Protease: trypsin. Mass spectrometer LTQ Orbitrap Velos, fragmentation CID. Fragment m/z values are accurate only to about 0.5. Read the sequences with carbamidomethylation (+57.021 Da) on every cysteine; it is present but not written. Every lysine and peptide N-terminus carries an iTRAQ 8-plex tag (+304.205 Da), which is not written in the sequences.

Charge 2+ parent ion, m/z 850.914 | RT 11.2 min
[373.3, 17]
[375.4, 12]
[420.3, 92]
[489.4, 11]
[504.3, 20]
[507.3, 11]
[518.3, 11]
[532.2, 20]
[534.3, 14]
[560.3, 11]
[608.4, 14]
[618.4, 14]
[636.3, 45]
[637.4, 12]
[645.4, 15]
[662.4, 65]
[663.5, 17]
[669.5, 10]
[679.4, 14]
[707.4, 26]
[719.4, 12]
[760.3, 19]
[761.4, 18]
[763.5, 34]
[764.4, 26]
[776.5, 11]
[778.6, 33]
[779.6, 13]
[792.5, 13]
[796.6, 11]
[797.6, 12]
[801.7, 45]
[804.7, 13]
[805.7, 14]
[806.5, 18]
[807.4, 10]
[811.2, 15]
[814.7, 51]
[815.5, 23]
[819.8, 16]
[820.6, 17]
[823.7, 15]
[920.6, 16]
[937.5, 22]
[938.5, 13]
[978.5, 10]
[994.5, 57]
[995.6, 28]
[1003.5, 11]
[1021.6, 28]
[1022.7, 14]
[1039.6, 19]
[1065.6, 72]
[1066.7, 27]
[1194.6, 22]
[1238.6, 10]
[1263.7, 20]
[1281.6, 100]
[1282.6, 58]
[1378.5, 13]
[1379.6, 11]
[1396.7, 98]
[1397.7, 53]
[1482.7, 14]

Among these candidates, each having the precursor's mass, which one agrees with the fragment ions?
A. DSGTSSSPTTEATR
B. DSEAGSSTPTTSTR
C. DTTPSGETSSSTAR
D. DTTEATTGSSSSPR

Option B. Per candidate, the matched b and y ions number 5 for A, 13 for B, 5 for C and 3 for D.

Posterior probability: 99%
Peak annotations: {"b1": 420.3, "b2-H2O": 489.4, "b2": 507.3, "a3": 608.4, "b3-H2O": 618.4, "b3": 636.3, "b3 13C": 637.4, "y6-NH3": 645.4, "y6": 662.4, "y6 13C": 663.5, "a4": 679.4, "b4": 707.4, "y7": 763.5, "b5": 764.4, "y9": 937.5, "y10": 994.5, "y10 13C": 995.6, "b8-H2O": 1021.6, "b8-H2O 13C": 1022.7, "b8": 1039.6, "y11": 1065.6, "y11 13C": 1066.7, "y12": 1194.6, "y13-H2O": 1263.7, "y13": 1281.6, "y13 13C": 1282.6}